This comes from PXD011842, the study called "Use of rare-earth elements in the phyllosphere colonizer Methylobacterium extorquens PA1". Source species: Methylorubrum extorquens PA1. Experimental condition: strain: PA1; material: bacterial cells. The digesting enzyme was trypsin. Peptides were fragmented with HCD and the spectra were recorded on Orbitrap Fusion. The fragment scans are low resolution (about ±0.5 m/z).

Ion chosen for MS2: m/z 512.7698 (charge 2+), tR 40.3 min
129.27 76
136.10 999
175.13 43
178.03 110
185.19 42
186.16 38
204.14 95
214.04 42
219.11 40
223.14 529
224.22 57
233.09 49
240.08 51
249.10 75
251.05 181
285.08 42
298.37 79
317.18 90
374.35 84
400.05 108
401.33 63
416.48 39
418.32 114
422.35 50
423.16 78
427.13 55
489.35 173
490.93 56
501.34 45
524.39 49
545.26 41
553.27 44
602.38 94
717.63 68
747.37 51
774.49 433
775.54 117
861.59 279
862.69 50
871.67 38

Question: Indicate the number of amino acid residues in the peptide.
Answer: Residue count: 10.

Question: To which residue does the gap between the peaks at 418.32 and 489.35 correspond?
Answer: Here the gap is 71.03, a match for alanine (A) with its residue mass of 71.04.

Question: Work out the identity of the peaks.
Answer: y2 (204.14) | a2 (223.14) | b2-H2O (233.09) | b2 (251.05) | y3 (317.18) | y4-NH3 (401.33) | y4 (418.32) | b4 (423.16) | y5 (489.35) | y6 (602.38) | y8 (774.49) | y8 isotope (775.54) | y9 (861.59) | y9 isotope (862.69)

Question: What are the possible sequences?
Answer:
  YSGDLATLGK [near certain]

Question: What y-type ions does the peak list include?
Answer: y2, y3, y4, y5, y6, y8 and y9.

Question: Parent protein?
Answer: Formylmethanofuran dehydrogenase subunit C (Mext_1824, A0ABF7PFK3), residues 249 to 258.